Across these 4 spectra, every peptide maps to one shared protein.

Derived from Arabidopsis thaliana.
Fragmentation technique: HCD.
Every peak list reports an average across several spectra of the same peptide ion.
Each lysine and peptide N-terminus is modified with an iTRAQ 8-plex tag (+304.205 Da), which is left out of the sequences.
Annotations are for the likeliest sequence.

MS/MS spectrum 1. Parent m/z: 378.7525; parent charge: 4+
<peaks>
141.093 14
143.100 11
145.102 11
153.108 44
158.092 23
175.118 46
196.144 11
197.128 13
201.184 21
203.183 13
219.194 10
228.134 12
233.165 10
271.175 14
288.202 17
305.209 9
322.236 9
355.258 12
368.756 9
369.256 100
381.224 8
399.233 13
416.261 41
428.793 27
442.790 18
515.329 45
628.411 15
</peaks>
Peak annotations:
  175.118 y1
  288.202 y2
  416.261 y3
  515.329 y4
  628.411 y5
  369.256 b1^2
  442.790 b2^2
  158.092 y1-17
  271.175 y2-17
  399.233 y3-17
  228.134 int(VQ)
  305.209 tag ion
Top candidate: KFLVQLR
Confidence in the match: high
Runners-up: none

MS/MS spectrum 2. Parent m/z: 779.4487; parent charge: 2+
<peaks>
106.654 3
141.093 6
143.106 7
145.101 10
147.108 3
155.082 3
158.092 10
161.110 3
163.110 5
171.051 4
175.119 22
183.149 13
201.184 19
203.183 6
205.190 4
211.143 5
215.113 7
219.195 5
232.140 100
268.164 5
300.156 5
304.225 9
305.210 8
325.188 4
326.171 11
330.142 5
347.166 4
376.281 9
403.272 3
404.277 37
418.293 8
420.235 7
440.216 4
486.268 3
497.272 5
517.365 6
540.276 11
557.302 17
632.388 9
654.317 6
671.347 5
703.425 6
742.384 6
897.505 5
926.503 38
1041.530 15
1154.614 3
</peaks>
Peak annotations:
  175.119 y1
  232.140 y2
  347.166 y3
  557.302 y5
  671.347 y6
  742.384 y7
  926.503 y9
  1041.530 y10
  1154.614 y11
  404.277 b1
  517.365 b2
  632.388 b3
  703.425 b4
  158.092 y1-17
  215.113 y2-17
  330.142 y3-17
  540.276 y5-17
  654.317 y6-17
  376.281 a1
  183.149 int(PI-28)
  211.143 int(PI)
  300.156 int(IN[Deamidated]A)
  325.188 int(NPI)
  326.171 int(PID)
  440.216 int(NPID)
  305.210 tag ion
Top candidate: VIN[Deamidated]ALANPIDGR
Confidence in the match: high
Runners-up: none

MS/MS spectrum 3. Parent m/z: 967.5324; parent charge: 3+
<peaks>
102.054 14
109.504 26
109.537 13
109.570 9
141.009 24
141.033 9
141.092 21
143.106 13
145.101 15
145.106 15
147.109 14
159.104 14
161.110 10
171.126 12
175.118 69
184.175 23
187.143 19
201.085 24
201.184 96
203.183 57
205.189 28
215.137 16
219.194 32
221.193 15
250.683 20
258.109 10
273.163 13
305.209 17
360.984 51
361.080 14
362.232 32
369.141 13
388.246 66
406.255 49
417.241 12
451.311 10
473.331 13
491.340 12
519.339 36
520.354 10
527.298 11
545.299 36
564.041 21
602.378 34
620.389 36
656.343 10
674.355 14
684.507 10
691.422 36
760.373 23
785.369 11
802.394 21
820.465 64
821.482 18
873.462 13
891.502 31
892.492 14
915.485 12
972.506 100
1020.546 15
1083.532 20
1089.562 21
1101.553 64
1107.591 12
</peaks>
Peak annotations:
  175.118 y1
  417.241 y3
  545.299 y4
  273.163 y4^2
  674.355 y5
  802.394 y6
  915.485 y7
  972.506 y8
  1101.553 y9
  406.255 b1
  519.339 b2
  620.389 b3
  691.422 b4
  820.465 b5
  891.502 b6
  1020.546 b7
  1107.591 b8
  527.298 y4-18
  656.343 y5-18
  785.369 y6-17
  1083.532 y9-18
  602.378 b3-18
  1089.562 b8-18
  491.340 a2
  187.143 int(LT-28)
  201.085 int(AE)
  215.137 int(LT)
  258.109 int(QE)
  102.054 immonium E
  305.209 tag ion
  821.482 b5 13C
  892.492 b6 13C
Top candidate: TLTAEAESFLKEGIQEQLER
Confidence in the match: high
Runners-up: none

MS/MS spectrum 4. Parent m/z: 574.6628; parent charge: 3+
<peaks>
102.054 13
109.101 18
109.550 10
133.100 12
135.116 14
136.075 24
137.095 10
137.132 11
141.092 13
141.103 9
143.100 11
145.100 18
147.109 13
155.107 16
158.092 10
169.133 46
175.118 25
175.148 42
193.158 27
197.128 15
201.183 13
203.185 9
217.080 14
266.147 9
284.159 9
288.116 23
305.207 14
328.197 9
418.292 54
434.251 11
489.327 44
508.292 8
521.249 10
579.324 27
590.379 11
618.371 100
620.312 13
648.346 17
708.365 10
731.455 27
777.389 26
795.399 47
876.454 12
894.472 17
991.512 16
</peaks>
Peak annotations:
  175.118 y1
  508.292 y4
  579.324 y5
  708.365 y6
  795.399 y7
  894.472 y8
  991.512 y9
  418.292 b1
  489.327 b2
  618.371 b3
  731.455 b4
  158.092 y1-17
  328.197 y3-17
  777.389 y7-18
  876.454 y8-18
  590.379 a3
  169.133 int(PV-28)
  197.128 int(PV)
  217.080 int(SE)
  266.147 int(PVS-18)
  284.159 int(PVS)
  288.116 int(SEA)
  102.054 immonium E
  136.075 immonium Y
  305.207 tag ion
Top candidate: IAQ[Deamidated]IPVSEAYLGR
Confidence in the match: high
Runners-up: none

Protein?
ATP synthase subunit alpha, chloroplastic (atpA, P56757).

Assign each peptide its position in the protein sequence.
IAQIPVSEAYLGR (95-107), VINALANPIDGR (108-119), KFLVQLR (456-462), TLTAEAESFLKEGIQEQLER (481-500).

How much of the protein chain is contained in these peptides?
Of 507 residues, they cover 52 (10%).